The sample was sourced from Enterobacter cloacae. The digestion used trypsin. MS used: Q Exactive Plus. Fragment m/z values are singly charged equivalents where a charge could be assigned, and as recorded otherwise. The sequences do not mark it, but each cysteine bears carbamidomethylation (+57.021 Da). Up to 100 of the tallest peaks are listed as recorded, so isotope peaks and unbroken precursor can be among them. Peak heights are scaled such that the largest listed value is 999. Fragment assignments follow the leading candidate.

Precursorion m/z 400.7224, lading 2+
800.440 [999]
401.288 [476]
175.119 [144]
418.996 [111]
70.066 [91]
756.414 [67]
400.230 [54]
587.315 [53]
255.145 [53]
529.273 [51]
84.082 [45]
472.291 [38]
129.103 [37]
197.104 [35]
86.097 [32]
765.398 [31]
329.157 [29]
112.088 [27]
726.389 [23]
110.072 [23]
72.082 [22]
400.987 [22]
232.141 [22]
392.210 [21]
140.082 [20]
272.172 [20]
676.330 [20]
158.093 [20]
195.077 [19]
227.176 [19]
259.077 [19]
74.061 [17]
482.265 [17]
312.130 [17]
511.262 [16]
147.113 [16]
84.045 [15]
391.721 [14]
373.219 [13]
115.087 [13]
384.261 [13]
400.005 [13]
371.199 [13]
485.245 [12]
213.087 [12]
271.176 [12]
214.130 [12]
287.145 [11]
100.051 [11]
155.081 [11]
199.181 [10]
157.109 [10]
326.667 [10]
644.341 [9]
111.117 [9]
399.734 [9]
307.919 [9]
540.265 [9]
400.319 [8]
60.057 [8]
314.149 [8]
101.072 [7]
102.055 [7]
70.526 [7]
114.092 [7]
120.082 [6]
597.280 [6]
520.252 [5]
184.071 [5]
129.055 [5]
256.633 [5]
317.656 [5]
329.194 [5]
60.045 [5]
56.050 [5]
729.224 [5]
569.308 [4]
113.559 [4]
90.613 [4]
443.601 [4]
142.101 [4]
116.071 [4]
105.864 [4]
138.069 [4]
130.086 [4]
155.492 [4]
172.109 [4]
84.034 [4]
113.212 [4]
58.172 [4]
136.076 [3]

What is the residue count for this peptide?
Residue count: 7.

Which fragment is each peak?
y1 = 175.119, y2 = 272.172, y3 = 373.219, y4 = 472.291, y5 = 587.315, b2 = 214.130, b3 = 329.157, b5 = 529.273, y1-H2O = 157.109, y1-NH3 = 158.093, y2-NH3 = 255.145, y5-H2O = 569.308, y6-NH3 = 726.389, b2-NH3 = 197.104, b3-NH3 = 312.130, b5-H2O = 511.262, precursor-H2O++ = 391.721, precursor-NH3++ = 392.210, precursor = 800.440, immonium P = 70.066, immonium V = 72.082, immonium T = 74.061, immonium R-NH3 = 112.088

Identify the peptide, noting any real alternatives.
GRDVTPR
Match probability: 99%

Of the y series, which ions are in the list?
y1, y2, y3, y4 and y5.

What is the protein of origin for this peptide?
Glucans biosynthesis glucosyltransferase H (mdoH, A0ABD0BKG4), residues 118 to 124.